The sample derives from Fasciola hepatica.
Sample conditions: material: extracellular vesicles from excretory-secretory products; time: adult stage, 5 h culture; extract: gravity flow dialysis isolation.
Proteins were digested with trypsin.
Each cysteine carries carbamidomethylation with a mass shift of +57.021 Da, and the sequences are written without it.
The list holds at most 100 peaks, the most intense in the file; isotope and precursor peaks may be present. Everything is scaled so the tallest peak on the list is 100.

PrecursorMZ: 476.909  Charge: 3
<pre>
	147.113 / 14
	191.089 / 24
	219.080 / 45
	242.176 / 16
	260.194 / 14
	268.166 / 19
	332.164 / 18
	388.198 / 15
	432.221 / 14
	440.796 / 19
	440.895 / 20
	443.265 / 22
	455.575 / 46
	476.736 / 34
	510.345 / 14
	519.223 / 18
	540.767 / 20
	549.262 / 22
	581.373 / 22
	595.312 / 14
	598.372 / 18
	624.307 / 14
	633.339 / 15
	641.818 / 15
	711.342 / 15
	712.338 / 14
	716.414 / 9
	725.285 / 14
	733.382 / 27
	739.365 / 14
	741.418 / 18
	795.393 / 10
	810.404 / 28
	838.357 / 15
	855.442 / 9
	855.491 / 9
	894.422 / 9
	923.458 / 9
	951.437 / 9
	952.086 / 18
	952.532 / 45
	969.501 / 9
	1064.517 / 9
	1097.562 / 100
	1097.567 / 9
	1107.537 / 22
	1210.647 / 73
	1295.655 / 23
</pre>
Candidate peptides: {"M(+15.99)ALGANNCAHLLK": "secure, 99%"}
Molecular formula: C59H101N19O18S2 | Bond coverage: 9 of 12 | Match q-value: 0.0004 | Order not shown by the fragments: M1-A2, G4-A5, H10-L11
Peak identities:
147.113	y1
191.089	a2
219.080	b2
260.194	y2
268.166	b3-CH4SO
332.164	b3
455.575	parent-CH4SO 3+
510.345	y4
540.767	y10-NH3 2+
581.373	y5
641.818	b12 2+
741.418	y6
855.442	y7
969.501	y8
1097.562	y10
1210.647	y11